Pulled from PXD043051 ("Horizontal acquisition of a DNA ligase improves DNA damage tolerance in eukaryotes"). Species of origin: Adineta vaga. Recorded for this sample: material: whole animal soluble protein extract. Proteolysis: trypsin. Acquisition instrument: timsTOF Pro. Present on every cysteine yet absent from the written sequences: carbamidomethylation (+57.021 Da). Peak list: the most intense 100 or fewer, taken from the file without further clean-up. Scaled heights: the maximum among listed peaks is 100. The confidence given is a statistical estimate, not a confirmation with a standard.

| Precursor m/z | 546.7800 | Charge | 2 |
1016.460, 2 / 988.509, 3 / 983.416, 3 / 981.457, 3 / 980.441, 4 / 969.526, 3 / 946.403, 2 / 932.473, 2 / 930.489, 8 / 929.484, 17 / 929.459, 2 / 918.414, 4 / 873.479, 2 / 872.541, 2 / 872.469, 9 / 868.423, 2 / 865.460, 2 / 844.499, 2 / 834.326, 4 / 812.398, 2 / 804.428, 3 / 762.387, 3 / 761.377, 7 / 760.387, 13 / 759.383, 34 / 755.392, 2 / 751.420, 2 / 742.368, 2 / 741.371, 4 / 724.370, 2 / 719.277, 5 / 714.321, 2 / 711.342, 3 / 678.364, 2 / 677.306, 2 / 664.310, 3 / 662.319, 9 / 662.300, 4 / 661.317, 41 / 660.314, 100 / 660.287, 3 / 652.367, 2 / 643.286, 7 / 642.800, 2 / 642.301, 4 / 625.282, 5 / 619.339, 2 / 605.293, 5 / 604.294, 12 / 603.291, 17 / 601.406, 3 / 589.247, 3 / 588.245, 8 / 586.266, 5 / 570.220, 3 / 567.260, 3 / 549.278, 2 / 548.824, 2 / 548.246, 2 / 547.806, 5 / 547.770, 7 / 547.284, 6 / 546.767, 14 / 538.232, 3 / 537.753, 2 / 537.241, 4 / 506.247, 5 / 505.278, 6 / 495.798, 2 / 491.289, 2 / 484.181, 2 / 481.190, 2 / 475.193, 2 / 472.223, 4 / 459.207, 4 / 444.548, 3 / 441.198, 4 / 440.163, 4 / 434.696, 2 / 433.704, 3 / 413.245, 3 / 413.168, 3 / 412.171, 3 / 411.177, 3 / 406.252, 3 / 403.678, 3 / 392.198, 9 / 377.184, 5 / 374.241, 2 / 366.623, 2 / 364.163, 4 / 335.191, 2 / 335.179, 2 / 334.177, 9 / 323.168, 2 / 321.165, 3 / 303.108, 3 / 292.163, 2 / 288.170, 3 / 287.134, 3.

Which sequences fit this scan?
YGLVGPNGMGK
Certainty: very high, 99%

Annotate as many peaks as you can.
b3 = 334.18, b3+i = 335.18, y4 = 392.20, y5 = 506.25, y6-17 = 586.27, y6 = 603.29, y6+i = 604.29, y6+2i = 605.29, y7-17 = 643.29, y7 = 660.31, y7+i = 661.32, y7+2i = 662.32, y8 = 759.38, y8+i = 760.39, y9 = 872.47, y9+i = 873.48, y10 = 929.48, y10+i = 930.49

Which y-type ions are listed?
y4, y5, y6, y7, y8, y9 and y10.

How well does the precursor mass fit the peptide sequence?
Referenced to the computed m/z of 546.7790, the error is +1.9 ppm.